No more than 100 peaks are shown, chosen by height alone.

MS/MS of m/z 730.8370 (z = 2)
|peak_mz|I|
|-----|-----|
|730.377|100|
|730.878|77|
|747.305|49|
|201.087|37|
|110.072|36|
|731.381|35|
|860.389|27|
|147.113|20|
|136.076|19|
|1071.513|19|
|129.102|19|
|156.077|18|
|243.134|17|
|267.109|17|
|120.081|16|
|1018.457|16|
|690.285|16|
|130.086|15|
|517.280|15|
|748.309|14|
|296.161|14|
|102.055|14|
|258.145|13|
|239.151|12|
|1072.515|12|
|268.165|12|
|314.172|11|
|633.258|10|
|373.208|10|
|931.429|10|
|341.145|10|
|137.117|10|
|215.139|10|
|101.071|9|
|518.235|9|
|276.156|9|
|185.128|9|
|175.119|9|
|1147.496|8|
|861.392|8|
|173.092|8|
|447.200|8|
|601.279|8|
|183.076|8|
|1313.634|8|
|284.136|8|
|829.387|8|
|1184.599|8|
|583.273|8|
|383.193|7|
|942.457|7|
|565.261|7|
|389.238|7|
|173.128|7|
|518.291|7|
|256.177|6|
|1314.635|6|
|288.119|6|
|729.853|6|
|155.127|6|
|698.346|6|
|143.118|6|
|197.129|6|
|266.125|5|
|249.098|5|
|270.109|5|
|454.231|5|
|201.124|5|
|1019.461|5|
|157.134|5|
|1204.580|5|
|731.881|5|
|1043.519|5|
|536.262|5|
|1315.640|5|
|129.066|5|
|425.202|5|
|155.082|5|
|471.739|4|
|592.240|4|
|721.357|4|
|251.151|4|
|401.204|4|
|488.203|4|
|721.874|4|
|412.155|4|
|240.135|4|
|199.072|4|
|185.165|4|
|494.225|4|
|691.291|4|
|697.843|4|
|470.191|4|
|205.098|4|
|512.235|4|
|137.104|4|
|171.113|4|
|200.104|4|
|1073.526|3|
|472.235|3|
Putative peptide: EAIESAIGGN[+0.9840]AYQH
Estimated confidence: very strong, 99%
Formula: C62H93N17O24; Precursor mass error: +1.0 ppm; Bond coverage: 12 of 13; From protein: Dynein light chain Tctex-type 1 (DYNLT1, P63172); Residues: 23-36; Taxon: Homo sapiens
What each peak is: 101.071 is Q immonium, 102.055 is a1, 110.072 is H immonium, 136.076 is Y immonium, 143.118 is int. IG-CO, 156.077 is y1, 157.134 is int. AI-CO, 171.113 is int. IG, 173.092 is a2, 183.076 is b2-H2O, 185.128 is int. AI, 201.087 is b2, 215.139 is int. IE-CO, 243.134 is int. IE, 266.125 is y2-H2O, 267.109 is y2-NH3, 270.109 is int. ESA-H2O, 284.136 is y2, 288.119 is int. ESA, 296.161 is b3-H2O, 314.172 is b3, 401.204 is int. AIES, 425.202 is b4-H2O, 447.200 is y3, 512.235 is b5-H2O, 518.235 is y4, 583.273 is b6-H2O, 601.279 is b6, 633.258 is y5, 690.285 is y6, 691.291 is y6 isotope, 747.305 is y7, 748.309 is y7 isotope, 860.389 is y8, 861.392 is y8 isotope, 931.429 is y9, 1018.457 is y10, 1019.461 is y10 isotope, 1147.496 is y11

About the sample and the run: The biological material was derived from Homo sapiens. Sample details: material: formalin-fixed paraffin-embedded tumor tissue; clinical group: diffuse large B-cell lymphoma; mixed: patient tumor and super-SILAC cell line standard; extract: tryptic peptides, strong anion exchange fractionation. Fragmentation: HCD.